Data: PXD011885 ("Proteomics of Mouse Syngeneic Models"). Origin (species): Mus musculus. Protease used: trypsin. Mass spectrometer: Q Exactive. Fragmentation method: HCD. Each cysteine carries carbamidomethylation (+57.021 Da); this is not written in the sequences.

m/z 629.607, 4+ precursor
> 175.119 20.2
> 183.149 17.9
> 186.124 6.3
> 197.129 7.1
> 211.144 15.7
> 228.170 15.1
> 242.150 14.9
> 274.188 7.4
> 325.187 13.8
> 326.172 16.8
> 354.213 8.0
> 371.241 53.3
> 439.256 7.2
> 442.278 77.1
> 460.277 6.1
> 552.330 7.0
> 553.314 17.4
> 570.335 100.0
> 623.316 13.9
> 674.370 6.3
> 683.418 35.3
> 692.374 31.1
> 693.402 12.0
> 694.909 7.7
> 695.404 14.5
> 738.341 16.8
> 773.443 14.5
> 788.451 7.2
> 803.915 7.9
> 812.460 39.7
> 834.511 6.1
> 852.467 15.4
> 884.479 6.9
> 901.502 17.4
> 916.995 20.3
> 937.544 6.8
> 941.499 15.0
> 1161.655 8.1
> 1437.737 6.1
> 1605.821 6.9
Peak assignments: y1 = 175.119 | y2 = 274.188 | y3 = 371.241 | y3^2 = 186.124 | y4 = 442.278 | y5 = 570.335 | y6 = 683.418 | y7 = 812.460 | y8 = 941.499 | b2 = 228.170 | b8 = 834.511 | b13^2 = 694.909 | b15^2 = 852.467 | b16^2 = 916.995 | y3-17 = 354.213 | y5-17 = 553.314 | b2-17 = 211.144 | PV internal = 197.129 | LQ internal = 242.150 | PLD internal = 326.172 | PLDI internal = 439.256
What it could be:
1) VKPAPLDIKPLSEWEELQAPVR, probability 99%
Modified residues: none
Monoisotopic mass: 2514.3846 Da
Explained intensity: 70%
Bond coverage: 11 of 21
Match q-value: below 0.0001
Measured neutral mass: 2514.399 Da